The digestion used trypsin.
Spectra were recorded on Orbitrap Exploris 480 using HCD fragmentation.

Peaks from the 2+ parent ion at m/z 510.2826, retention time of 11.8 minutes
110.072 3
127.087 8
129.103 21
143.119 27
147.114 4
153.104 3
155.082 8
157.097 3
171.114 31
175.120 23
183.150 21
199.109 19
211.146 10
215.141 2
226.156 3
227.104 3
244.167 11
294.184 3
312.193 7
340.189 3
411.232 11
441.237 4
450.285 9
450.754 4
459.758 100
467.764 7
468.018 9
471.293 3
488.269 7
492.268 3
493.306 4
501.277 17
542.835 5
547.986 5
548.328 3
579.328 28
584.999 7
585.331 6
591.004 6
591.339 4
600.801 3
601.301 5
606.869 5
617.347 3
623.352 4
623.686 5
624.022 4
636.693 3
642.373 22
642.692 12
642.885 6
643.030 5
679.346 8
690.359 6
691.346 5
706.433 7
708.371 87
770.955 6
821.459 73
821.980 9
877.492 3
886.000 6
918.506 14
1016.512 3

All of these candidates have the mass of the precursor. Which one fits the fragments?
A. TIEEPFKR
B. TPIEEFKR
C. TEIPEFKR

Choose B, TPIEEFKR. Matched fragment ions of the b and y series: 5 for A, 11 for B and 6 for C.

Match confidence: confident
Assigned peaks:
* 175.120 = y1
* 450.285 = y3
* 579.328 = y4
* 708.371 = y5
* 821.459 = y6
* 411.232 = y6^2
* 918.506 = y7
* 459.758 = y7^2
* 199.109 = b2
* 312.193 = b3
* 441.237 = b4
* 690.359 = y5-H2O
* 691.346 = y5-NH3
* 450.754 = y7-H2O^2
* 294.184 = b3-H2O
* 171.114 = a2
* 501.277 = precursor-H2O^2
* 183.150 = int. PI-CO
* 211.146 = int. PI
* 340.189 = int. PIE